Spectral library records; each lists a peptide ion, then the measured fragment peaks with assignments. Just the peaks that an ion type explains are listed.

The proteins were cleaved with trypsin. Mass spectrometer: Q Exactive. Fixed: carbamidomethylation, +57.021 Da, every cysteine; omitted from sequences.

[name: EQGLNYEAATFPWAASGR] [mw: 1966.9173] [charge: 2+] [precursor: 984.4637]
peak_mz|Relative|assignment
171.111|0.04|int(GL)
175.117|0.05|y1
228.132|0.05|int(LN)
232.139|0.05|y2
240.096|0.24|b2-H2O
258.105|0.05|b2
278.110|0.05|int(NY)
285.153|0.11|int(GLN)
293.109|0.04|int(YE)
297.116|0.46|b3-H2O
315.127|0.18|b3
319.169|0.16|y3
390.205|0.21|y4
410.201|0.08|b4-H2O
448.217|0.04|int(GLNY)
461.242|0.16|y5
524.238|0.08|b5-H2O
647.319|0.06|y6
687.305|0.23|b6-H2O
744.373|1.00|y7
992.493|0.42|y9
1063.523|0.47|y10
1134.557|0.74|y11
1263.608|0.60|y12
1426.673|0.32|y13
1540.698|0.42|y14
1710.823|0.16|y16
Reliability: very high

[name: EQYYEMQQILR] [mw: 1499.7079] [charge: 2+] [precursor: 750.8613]
peak_mz|Relative|assignment
175.118|0.64|y1
230.112|0.07|a2
240.096|0.89|b2-H2O
241.079|0.24|b2-NH3
257.122|0.06|int(QQ)
258.107|0.66|b2
265.116|0.06|int(YE-CO)
288.201|0.25|y2
293.111|0.18|int(YE)
299.137|0.36|int(YY-CO)
327.132|0.06|int(YY)
401.284|0.17|y3
403.159|0.58|b3-H2O
421.169|0.08|b3
456.173|0.05|int(YYE)
529.345|0.31|y4
566.219|0.08|b4-H2O
657.405|0.35|y5
788.441|0.67|y6
899.468|0.08|y7-H2O
900.461|0.09|y7-NH3
917.483|1.00|y7
1080.544|0.91|y8
1226.570|0.08|y9-NH3
1243.602|0.93|y9
Reliability: very high

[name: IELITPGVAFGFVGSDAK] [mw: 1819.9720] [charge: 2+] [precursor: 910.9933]
peak_mz|Relative|assignment
155.081|0.13|int(PG)
171.112|0.05|int(VA)
199.107|0.05|int(TP)
199.179|0.14|int(LI-CO)
201.121|0.05|y2-NH3
215.138|0.45|a2
227.174|0.07|int(LI)
243.132|1.00|b2
254.148|0.05|int(PGV)
315.161|0.04|y3-H2O
325.184|0.07|int(PGVA)
328.222|0.14|a3
356.216|0.67|b3
420.211|0.05|y4
457.261|0.19|int(ELIT)
477.224|0.14|y5
576.298|0.07|y6
626.316|0.07|y13++
780.383|0.19|y8
927.452|0.15|y9
998.488|0.19|y10
1154.572|0.14|y12
1251.629|0.79|y13
1352.670|0.22|y14
1353.683|0.31|y14 iso1
Reliability: very high